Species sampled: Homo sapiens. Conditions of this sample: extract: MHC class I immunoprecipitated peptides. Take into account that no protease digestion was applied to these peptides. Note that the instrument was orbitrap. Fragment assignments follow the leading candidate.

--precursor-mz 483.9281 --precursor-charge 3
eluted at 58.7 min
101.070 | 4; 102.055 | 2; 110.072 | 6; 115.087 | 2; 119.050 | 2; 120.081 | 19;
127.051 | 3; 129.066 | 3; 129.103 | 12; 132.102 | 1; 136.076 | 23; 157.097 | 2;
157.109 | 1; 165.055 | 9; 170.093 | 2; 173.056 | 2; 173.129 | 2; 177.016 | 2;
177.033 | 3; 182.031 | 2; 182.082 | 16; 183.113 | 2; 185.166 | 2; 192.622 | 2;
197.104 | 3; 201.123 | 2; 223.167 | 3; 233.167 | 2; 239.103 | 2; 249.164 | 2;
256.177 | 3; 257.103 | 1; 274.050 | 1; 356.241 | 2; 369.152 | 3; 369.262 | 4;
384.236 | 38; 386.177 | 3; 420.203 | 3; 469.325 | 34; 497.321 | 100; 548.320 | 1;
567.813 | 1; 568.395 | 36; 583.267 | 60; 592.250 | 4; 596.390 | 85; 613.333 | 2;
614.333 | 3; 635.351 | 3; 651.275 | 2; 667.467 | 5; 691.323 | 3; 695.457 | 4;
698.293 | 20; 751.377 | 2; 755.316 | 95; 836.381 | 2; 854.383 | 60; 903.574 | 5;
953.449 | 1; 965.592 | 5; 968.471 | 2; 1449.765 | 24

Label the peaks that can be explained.
| m/z | ion |
|---|---|
| 101.070 | immonium Q |
| 129.103 | VG-28 internal |
| 136.076 | immonium Y |
| 157.097 | VG internal |
| 173.056 | GD internal |
| 182.082 | y1 |
| 192.622 | b3^2+ |
| 239.103 | y2 |
| 249.164 | b4^2+ |
| 256.177 | b2 |
| 356.241 | a3 |
| 369.152 | y7-18^2+ |
| 384.236 | b3 |
| 386.177 | GDGR internal |
| 469.325 | a4 |
| 497.321 | b4 |
| 568.395 | a5 |
| 583.267 | y5 |
| 596.390 | b5 |
| 667.467 | a6 |
| 695.457 | b6 |
| 698.293 | y6 |
| 755.316 | y7 |
| 836.381 | y8-18 |
| 854.383 | y8 |
| 953.449 | y9 |
| 1449.765 | p |

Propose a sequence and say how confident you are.
1. RVQLVVGDGRMGY, high, 99%

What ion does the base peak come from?
The ion observed at m/z 497.321 is b4. It represents the first 4 residues (RVQL), charge 1+.